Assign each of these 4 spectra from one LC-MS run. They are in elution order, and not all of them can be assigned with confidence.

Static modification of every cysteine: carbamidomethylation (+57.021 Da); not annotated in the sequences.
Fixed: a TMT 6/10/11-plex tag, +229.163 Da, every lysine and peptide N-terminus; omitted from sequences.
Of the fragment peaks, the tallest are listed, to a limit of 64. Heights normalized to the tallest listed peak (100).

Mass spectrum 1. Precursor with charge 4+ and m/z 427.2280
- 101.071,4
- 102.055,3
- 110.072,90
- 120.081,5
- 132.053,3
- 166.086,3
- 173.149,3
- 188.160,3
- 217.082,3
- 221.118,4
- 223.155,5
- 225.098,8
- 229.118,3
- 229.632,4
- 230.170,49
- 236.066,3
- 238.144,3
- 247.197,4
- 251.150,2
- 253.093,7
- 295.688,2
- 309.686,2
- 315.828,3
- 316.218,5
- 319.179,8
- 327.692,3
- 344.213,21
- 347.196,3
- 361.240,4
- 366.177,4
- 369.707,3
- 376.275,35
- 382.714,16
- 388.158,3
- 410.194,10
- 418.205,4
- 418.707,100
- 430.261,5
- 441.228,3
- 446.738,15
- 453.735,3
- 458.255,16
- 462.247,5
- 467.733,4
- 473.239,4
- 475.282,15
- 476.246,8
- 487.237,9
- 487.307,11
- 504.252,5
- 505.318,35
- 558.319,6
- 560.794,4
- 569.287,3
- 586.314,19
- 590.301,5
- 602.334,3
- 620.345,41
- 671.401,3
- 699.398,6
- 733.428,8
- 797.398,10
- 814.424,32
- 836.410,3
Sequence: NNQIDHIDEK, carrying a sodium ion in place of a proton (+21.982 Da) at an undetermined site
Confidence: 90%
Organism: Homo sapiens
Peak assignments: 376.28 [y1] | 505.32 [y2] | 620.35 [y3] | 733.43 [y4] | 504.25 [y6^2] | 560.79 [y7^2] | 344.21 [b1] | 458.26 [b2] | 586.31 [b3] | 699.40 [b4] | 836.41 [b5] | 487.24 [b6^2] | 487.31 [y2-H2O] | 602.33 [y3-H2O] | 441.23 [b2-NH3] | 569.29 [b3-NH3] | 316.22 [a1] | 430.26 [a2] | 558.32 [a3] | 671.40 [a4] | 223.16 [int. HI-CO] | 229.12 [int. ID] | 251.15 [int. HI] | 366.18 [int. HID] | 388.16 [int. ID[Cation:Na]H] | 101.07 [imm Q] | 102.06 [imm E] | 110.07 [imm H] | 230.17 [tag ion]

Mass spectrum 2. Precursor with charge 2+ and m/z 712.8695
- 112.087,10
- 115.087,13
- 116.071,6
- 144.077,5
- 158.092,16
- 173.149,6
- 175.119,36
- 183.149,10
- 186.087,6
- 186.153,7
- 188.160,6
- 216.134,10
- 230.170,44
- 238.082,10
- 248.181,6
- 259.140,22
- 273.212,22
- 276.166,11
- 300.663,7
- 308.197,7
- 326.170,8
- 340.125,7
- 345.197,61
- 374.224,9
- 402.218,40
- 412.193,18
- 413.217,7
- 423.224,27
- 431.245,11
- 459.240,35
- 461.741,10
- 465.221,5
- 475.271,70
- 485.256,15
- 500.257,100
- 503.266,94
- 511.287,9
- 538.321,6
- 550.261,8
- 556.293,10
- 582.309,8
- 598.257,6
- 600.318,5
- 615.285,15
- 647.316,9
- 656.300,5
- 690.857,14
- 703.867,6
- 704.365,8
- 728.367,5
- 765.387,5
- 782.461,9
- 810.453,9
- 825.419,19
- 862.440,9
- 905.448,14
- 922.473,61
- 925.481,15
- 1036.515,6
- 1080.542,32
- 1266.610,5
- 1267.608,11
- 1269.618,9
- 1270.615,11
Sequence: DGTPPIDAH[Oxidation]TR
Confidence: 75%
Peak assignments: 175.12 [y1] | 276.17 [y2] | 500.26 [y4] | 615.29 [y5] | 728.37 [y6] | 825.42 [y7] | 413.22 [y7^2] | 922.47 [y8] | 461.74 [y8^2] | 1080.54 [y10] | 345.20 [b1] | 402.22 [b2] | 503.27 [b3] | 600.32 [b4] | 810.45 [b6] | 925.48 [b7] | 158.09 [y1-NH3] | 259.14 [y2-NH3] | 412.19 [y3-NH3] | 598.26 [y5-NH3] | 905.45 [y8-NH3] | 485.26 [b3-H2O] | 582.31 [b4-H2O] | 374.22 [a2] | 475.27 [a3] | 782.46 [a6] | 703.87 [parent-H2O^2] | 308.20 [int. PPI] | 326.17 [int. PID] | 340.13 [int. DAH[Oxidation]] | 423.22 [int. PPID] | 550.26 [int. PIDAH[Oxidation]] | 647.32 [int. PPIDAH[Oxidation]] | 112.09 [imm R-NH3] | 230.17 [tag ion] | 704.37 [parent-H2O^2 isotope]

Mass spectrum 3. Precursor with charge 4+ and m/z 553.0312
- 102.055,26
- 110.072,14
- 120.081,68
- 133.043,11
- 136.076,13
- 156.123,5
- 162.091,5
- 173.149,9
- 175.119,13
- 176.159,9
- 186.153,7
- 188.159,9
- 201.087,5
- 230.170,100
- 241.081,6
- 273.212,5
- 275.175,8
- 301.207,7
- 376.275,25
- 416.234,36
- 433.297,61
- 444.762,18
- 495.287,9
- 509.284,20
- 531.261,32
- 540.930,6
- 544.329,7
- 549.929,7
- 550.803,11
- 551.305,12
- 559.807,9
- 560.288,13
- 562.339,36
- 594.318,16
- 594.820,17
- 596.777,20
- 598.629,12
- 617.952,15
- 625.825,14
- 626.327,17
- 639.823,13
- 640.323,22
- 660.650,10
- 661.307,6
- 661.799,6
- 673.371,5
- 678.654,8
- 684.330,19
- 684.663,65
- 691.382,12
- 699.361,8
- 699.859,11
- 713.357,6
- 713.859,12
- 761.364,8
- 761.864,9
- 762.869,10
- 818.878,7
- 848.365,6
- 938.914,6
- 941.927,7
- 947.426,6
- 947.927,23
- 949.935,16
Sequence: no peptide assigned

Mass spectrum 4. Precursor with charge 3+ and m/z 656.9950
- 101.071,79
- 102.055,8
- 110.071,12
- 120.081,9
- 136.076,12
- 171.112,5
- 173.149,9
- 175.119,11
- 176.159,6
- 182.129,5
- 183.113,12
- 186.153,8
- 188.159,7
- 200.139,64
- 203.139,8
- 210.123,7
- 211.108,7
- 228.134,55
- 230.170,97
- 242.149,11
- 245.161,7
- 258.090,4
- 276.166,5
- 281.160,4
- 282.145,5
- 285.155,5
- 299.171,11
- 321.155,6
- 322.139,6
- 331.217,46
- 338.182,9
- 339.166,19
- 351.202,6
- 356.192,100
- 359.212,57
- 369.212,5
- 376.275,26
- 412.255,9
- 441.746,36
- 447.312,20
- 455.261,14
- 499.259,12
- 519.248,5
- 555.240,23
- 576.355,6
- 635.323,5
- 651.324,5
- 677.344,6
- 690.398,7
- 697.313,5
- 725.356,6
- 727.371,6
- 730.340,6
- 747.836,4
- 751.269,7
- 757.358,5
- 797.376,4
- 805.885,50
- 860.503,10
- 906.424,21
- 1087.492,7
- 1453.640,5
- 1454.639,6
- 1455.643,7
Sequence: EPCGGLEDAVNEAK + a sodium ion in place of a proton (+21.982 Da) (site open)
Confidence: 90%
Organism: Homo sapiens
Peak assignments: 376.28 [y1] | 447.31 [y2] | 576.36 [y3] | 690.40 [y4] | 860.50 [y6] | 499.26 [y7^2] | 677.34 [y11^2] | 757.36 [y12^2] | 805.89 [y13^2] | 359.21 [b1] | 730.34 [b5] | 797.38 [y13-NH3^2] | 331.22 [a1] | 651.32 [parent-NH3^3] | 228.13 [int. GGL] | 285.16 [int. AVN] | 102.06 [imm E] | 230.17 [tag ion]

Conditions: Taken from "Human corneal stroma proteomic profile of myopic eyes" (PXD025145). In terms of species, the sample is from Homo sapiens. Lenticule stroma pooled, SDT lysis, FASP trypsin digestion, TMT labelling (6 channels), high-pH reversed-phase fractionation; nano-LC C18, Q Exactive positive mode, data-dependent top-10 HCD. Recorded for this sample: run type: fraction series; material: corneal stroma tissue (surgical lenticule); clinical group: myopia; tmt channels: low myopia (3 pools) and high myopia (3 pools); fraction: fraction 2. Protease used: trypsin. These are HCD spectra acquired on Q Exactive.